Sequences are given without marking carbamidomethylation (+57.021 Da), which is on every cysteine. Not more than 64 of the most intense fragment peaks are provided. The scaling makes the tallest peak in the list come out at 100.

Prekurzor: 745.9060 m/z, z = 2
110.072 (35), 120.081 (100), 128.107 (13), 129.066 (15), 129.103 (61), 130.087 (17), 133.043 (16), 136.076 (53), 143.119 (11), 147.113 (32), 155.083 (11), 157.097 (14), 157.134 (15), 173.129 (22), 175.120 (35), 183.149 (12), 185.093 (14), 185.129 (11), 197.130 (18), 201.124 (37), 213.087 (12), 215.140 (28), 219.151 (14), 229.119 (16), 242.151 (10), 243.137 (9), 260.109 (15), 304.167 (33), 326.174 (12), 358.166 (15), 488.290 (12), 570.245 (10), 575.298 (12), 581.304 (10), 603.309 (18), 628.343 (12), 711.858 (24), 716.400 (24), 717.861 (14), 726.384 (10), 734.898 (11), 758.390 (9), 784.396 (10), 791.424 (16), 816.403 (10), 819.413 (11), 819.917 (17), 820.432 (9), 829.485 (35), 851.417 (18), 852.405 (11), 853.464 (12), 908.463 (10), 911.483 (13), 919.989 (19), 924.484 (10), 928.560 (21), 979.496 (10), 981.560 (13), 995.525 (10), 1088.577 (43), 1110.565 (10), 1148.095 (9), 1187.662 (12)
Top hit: GVFVCVLLDQGGVK, 99%
Mass error: +0.8 ppm; Matched intensity: 36%; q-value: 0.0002; From protein: Protein FAM83A (FAM83A, Q86UY5); Location: 186-199; Species: Homo sapiens; Measured neutral mass: 1489.797 Da; Residues whose order the peaks leave open: G1-V2, Q10-V13
Peak assignments:
- immonium F, 120.08
- a2, 129.10
- y1-NH3, 130.09
- immonium C(cam), 133.04
- y1, 147.11
- b2, 157.10
- b3, 304.17
- y5, 488.29
- y6, 603.31
- y7, 716.40
- y8, 829.49
- y9, 928.56
- y10, 1088.58
- y11, 1187.66

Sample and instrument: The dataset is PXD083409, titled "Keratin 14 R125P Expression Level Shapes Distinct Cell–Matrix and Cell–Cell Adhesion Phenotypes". This sample is of Homo sapiens origin. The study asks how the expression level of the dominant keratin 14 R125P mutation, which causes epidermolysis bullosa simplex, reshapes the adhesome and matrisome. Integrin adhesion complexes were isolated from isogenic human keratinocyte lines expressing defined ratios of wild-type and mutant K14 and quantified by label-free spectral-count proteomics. Cells grown 72 h, crosslinked with DTBP, lysed in RIPA, cell bodies washed off, adhesion complexes scraped, acetone-precipitated, in-gel trypsin digested; nanoLC-MS/MS (UltiMate 3000, Q Exactive HF, 60 min gradient), Mascot/Scaffold spectral counting. Conditions of this sample: material: integrin adhesion complexes from keratinocytes; time: 72 h culture; extract: DTBP-crosslinked integrin adhesion complex isolation, in-gel trypsin digestion. Cleavage enzyme: trypsin. The instrument was Q Exactive HF.